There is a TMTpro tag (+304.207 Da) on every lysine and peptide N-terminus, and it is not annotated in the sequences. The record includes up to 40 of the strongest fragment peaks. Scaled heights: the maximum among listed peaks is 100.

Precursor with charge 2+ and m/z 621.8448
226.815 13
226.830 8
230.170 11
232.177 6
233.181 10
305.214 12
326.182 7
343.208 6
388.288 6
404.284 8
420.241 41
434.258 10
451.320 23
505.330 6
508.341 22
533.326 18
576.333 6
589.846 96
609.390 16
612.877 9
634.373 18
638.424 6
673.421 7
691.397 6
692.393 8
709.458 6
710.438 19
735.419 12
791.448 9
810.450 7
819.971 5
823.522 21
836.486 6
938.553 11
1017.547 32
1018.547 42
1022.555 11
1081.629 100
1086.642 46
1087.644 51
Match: M[+15.9949]ATLYPAR
Conf.: strong, 90%
Modifications: oxidation on M1
Elemental formula: C49[13C]7H92N12[15N]2O15S
Precursor error: -1.0 ppm
Cleavages seen: 2 of 7
Order taken from the database: A2-Y5, P6-R8
Peaks accounted for: 343.21 -> y3 | 791.45 -> y7 | 326.18 -> y3-NH3 | 673.42 -> b4-CH4SO | 836.49 -> b5-CH4SO | 589.85 -> p-CH4SO 2+ | 305.21 -> intact tag

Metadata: The proteins underwent trypsin digestion. The instrument used was Orbitrap Fusion Lumos.